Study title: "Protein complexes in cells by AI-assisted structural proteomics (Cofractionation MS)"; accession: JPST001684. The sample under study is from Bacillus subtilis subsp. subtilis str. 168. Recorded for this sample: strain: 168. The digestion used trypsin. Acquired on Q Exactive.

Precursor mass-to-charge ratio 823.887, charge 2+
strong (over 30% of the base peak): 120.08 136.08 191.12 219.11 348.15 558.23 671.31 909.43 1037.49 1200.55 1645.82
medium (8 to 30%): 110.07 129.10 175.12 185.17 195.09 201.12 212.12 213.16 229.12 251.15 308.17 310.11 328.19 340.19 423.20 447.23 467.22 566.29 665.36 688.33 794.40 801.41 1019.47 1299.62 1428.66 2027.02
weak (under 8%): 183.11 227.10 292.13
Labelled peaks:
175.12 → y1
467.22 → y3
566.29 → y4
665.36 → y5
794.40 → y6
909.43 → y7
1037.49 → y8
1200.55 → y9
1299.62 → y10
1428.66 → y11
219.11 → b2
348.15 → b3
447.23 → b4
1019.47 → y8-H2O
191.12 → a2
201.12 → int EV-CO
229.12 → int EV
292.13 → int YQ
328.19 → int EVV
120.08 → imm(F)
136.08 → imm(Y)
Assignment: AFEVYQDEVVYER (confidence 99%)
Molecular formula: C75H107N17O25
Calculated mass: 1645.7624 Da
Matched intensity: 65%
Bonds covered: 10 of 12
Measured neutral mass: 1645.759 Da
Order not fixed by the main ion series: A1-F2, Y11-E12